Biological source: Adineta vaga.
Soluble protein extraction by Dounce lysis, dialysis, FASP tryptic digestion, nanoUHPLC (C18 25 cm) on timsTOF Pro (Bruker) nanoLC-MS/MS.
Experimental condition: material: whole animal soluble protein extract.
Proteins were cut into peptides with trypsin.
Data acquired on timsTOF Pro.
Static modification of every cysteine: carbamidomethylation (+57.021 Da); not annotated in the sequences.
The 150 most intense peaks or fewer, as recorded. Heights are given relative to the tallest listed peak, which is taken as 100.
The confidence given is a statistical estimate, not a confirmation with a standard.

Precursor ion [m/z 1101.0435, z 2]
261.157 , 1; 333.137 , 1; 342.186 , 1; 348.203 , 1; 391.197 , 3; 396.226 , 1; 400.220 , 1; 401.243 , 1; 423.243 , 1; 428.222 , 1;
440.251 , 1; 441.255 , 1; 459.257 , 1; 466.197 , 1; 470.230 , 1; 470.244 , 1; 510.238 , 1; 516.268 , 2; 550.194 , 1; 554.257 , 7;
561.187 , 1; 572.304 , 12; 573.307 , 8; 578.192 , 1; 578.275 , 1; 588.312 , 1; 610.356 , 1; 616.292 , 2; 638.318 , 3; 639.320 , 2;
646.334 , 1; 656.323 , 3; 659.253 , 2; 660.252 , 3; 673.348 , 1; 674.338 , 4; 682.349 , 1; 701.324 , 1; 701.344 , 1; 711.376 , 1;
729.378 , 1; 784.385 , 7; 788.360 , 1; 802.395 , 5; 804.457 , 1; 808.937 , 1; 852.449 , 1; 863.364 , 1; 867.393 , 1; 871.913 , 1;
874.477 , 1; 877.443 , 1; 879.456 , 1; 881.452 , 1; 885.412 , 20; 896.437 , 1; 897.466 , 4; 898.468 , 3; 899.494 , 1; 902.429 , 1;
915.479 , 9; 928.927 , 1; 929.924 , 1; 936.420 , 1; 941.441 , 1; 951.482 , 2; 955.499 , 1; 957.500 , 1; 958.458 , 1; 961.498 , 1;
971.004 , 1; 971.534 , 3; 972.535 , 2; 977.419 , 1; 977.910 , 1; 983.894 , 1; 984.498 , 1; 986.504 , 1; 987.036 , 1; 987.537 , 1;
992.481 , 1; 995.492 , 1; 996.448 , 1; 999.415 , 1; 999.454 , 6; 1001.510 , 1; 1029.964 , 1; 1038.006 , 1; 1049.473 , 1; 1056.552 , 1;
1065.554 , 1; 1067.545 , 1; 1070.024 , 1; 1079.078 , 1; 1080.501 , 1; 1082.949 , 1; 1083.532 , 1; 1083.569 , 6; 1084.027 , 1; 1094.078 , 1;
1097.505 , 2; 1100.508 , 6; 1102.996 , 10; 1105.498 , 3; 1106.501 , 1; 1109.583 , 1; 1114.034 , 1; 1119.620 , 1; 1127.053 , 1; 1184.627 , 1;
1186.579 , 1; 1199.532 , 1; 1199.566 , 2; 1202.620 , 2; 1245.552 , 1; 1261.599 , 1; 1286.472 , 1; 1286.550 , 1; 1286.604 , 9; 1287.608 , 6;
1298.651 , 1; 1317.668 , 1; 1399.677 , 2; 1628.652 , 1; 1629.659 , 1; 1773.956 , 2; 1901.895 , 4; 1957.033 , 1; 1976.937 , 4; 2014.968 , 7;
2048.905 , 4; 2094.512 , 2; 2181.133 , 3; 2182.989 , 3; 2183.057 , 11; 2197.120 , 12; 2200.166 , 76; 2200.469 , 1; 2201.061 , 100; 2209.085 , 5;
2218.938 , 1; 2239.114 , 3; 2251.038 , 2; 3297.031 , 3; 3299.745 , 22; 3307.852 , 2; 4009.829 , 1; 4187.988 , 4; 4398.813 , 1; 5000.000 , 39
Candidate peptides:
1. SVLTDGTQISVTNPSFYSER	99%
Modified residues: none | Elemental formula: C95H149N25O35 | Theoretical neutral mass: 2200.0648 Da | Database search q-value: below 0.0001 | Neutral mass: 2200.072 Da
Peak assignments:
* 391.197 = y3
* 554.257 = y4
* 701.324 = y5
* 788.360 = y6
* 885.412 = y7
* 999.454 = y8
* 1199.566 = y10
* 1286.604 = y11
* 1399.677 = y12
* 1901.895 = y17
* 2014.968 = y18
* 401.243 = b4
* 516.268 = b5
* 674.338 = b7
* 802.395 = b8
* 915.479 = b9
* 1202.620 = b12
* 867.393 = y7-18
* 656.323 = b7-18
* 784.385 = b8-18
* 897.466 = b9-18
* 984.498 = b10-18
* 1083.569 = b11-18
* 1184.627 = b12-18
* 1298.651 = b13-18
* 2201.061 = precursor
* 400.220 = internal GTQI
* 898.468 = b9-18+i
* 1287.608 = y11+i